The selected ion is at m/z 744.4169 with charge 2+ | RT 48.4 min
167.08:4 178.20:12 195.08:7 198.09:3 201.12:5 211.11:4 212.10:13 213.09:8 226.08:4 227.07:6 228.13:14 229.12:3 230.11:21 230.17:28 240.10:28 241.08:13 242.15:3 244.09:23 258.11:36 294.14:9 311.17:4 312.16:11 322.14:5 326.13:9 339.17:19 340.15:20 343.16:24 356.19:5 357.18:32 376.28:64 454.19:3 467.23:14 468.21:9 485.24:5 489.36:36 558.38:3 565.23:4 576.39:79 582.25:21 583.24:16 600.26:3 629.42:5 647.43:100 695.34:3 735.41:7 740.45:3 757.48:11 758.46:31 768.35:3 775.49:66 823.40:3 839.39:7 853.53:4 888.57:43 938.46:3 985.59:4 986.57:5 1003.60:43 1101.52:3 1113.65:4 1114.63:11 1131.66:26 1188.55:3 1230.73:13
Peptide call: QEVQDLQASLK[TMT6plex]
Estimated confidence: confident
Also possible: nothing close
Modifications: a TMT 6/10/11-plex tag on K11 | Elemental formula: C61[13C]4H111N16[15N]O22 | Error: -0.1 ppm | Share of listed intensity explained: 87% | Bond coverage: 9 of 10 | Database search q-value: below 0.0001 | Source protein: Early endosome antigen 1 (Eea1, Q8BL66) | Position in protein: 90-100 | Protein's organism: Mus musculus | Measured neutral mass: 1486.819 Da | Residues the ladder does not order: Q1-E2
Marked peaks: 201.12 (int SL), 211.11 (int EV-H2O), 228.13 (int VQ), 229.12 (int EV), 230.11 (a2), 230.17 (whole tag), 240.10 (b2-H2O), 241.08 (b2-NH3), 242.15 (int LQ), 244.09 (int QD), 258.11 (b2), 339.17 (b3-H2O), 340.15 (b3-NH3), 343.16 (int VQD), 357.18 (b3), 376.28 (y1), 467.23 (b4-H2O), 468.21 (b4-NH3), 485.24 (b4), 489.36 (y2), 558.38 (y3-H2O), 576.39 (y3), 582.25 (b5-H2O), 583.24 (b5-NH3), 600.26 (b5), 629.42 (y4-H2O), 647.43 (y4), 695.34 (b6-H2O), 735.41 (precursor-H2O(2+)), 757.48 (y5-H2O), 758.46 (y5-NH3), 775.49 (y5), 823.40 (b7-H2O), 888.57 (y6), 985.59 (y7-H2O), 986.57 (y7-NH3), 1003.60 (y7), 1113.65 (y8-H2O), 1114.63 (y8-NH3), 1131.66 (y8), 1230.73 (y9)

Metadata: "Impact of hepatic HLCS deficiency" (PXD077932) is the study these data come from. The sample material stems from Mus musculus. Sample conditions: run type: fraction series; material: liver; genotype: Hlcs floxed; time: 24 h fasted; tmt mix: eGFP-injected control and iCre-injected Hlcs liver knockout; fraction: 23. The protease used was trypsin. Fragment spectra were generated by HCD and measured on Orbitrap Fusion Lumos.